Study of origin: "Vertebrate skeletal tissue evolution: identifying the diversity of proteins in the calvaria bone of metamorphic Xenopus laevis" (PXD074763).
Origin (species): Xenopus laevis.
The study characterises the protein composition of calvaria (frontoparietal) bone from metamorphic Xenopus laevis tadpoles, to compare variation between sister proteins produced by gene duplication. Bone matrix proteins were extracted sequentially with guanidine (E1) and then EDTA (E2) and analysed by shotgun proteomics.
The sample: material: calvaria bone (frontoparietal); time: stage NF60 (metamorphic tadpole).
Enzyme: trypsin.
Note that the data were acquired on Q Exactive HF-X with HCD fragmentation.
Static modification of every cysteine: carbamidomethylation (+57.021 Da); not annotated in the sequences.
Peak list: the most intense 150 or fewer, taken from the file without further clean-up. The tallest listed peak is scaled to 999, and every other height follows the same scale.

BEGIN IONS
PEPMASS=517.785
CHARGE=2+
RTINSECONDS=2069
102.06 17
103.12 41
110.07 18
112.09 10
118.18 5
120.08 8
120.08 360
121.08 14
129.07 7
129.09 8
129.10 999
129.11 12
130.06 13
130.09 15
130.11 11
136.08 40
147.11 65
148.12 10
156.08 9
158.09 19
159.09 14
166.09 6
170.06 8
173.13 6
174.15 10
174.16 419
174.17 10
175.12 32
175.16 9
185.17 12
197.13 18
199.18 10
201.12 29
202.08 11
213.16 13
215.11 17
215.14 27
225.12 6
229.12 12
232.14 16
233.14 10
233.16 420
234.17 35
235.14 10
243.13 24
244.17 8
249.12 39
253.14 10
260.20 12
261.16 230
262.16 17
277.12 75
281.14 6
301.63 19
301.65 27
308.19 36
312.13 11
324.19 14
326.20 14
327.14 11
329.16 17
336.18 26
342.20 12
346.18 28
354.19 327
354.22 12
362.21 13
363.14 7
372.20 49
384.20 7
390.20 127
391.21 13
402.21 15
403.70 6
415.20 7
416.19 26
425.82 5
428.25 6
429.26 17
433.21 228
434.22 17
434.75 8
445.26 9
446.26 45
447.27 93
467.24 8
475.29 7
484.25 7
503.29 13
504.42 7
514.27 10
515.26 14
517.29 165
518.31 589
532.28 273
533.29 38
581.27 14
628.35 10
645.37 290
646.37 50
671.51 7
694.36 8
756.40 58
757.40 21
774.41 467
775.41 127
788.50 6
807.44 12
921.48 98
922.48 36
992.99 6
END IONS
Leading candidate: LFELVSNGR
Estimated confidence: 0.99
Theoretical neutral mass: 1033.5556 Da
Share of listed intensity explained: 50%
Cleavages seen: 8 of 8
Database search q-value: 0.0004
Residues whose order the peaks leave open: none
Assigned peaks:
m/z 175.12: y1 +R
m/z 232.14: y2 +G
m/z 346.18: y3 +N
m/z 433.21: y4 +S
m/z 532.28: y5 +V
m/z 645.37: y6 +L
m/z 774.41: y7 +E
m/z 921.48: y8 +F
m/z 261.16: b2 +LF
m/z 390.20: b3 +E
m/z 503.29: b4 +L
m/z 158.09: y1-NH3
m/z 215.11: y2-NH3
m/z 329.16: y3-NH3
m/z 415.20: y4-H2O
m/z 416.19: y4-NH3
m/z 514.27: y5-H2O
m/z 515.26: y5-NH3
m/z 628.35: y6-NH3
m/z 756.40: y7-H2O
m/z 233.16: a2
m/z 362.21: a3
m/z 475.29: a4
m/z 185.17: internal LV-CO
m/z 202.08: internal SN
m/z 213.16: internal LV
m/z 215.14: internal EL-CO
m/z 225.12: internal EL-H2O
m/z 243.13: internal EL
m/z 249.12: internal FE-CO
m/z 277.12: internal FE
m/z 324.19: internal ELV-H2O
m/z 342.20: internal ELV
m/z 102.06: imm. E
m/z 112.09: imm. R-NH3
m/z 120.08: imm. F
m/z 129.11: imm. R
m/z 121.08: imm. F isotope
m/z 234.17: a2 isotope
m/z 262.16: b2 isotope
m/z 391.21: b3 isotope
m/z 434.22: y4 isotope
m/z 533.29: y5 isotope
m/z 646.37: y6 isotope
m/z 757.40: y7-H2O isotope
m/z 775.41: y7 isotope
m/z 922.48: y8 isotope